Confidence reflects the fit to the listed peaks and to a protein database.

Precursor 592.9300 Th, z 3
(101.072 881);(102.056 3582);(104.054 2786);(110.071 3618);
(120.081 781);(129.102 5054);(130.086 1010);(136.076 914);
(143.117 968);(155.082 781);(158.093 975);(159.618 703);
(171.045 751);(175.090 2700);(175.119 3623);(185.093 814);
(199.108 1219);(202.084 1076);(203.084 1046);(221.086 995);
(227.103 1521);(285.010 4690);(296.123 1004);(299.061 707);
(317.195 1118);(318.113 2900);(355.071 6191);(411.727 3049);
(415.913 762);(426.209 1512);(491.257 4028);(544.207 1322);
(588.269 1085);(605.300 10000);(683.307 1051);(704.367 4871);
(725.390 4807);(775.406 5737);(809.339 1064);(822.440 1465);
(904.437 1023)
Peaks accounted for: 101.072 imm(Q), 102.056 imm(E), 104.054 imm(M), 158.093 y(1)-NH3, 175.090 a(2), 175.119 y(1), 199.108 int PE-CO, 202.084 int SN, 203.084 b(2), 227.103 int PE, 317.195 y(3), 318.113 b(3), 491.257 y(5), 544.207 b(5), 588.269 y(6)-NH3, 605.300 y(6), 704.367 y(7), 775.406 y(8), 904.437 y(9)
Proposed peptide: MADPESNQEAVNSSAAR - almost certain
Modified residues: none | Elemental formula: C69H113N23O30S | Precursor mass error: -3.5 ppm | Matched intensity: 55% | Cleavages seen: 10 of 16 | Species: Homo sapiens | Measured neutral mass: 1775.768 Da | Residues whose order the peaks leave open: M1-A2, P4-E5, S6-Q8

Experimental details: The sample material stems from Homo sapiens. The sample: strain: primary human umbilical vein endothelial cells (HUVEC); material: cells; extract: nuclear protein fraction; treatment: untreated control; method: Q Exactive, data-dependent label-free. Cleavage enzyme: trypsin. MS/MS fragmentation: HCD.